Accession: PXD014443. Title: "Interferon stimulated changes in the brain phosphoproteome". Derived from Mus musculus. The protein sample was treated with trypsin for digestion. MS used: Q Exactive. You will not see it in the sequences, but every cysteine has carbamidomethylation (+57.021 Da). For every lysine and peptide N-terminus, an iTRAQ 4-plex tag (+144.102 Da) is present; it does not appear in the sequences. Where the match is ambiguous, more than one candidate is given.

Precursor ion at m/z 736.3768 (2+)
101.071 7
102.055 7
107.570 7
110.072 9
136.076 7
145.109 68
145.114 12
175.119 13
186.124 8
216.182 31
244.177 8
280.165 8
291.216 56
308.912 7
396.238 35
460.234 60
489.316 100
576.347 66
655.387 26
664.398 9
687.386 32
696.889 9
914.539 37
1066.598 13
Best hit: VM(+15.99)S(+79.97)PLQSPTK
Confidence in the match: 99%
Close rivals: none
Cleavages seen: 5 of 9 | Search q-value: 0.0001 | Organism: Mus musculus | Observed mass: 1470.739 Da | Order not fixed by the main ion series: M2-S3, P4-Q6, P8-T9
Peaks accounted for:
489.316	y3
145.109	intact tag
576.347	y4
460.234	b3-H3PO4
291.216	y1
914.539	y7
687.386	precursor-H3PO4++
216.182	a1
244.177	b1
101.071	imm. Q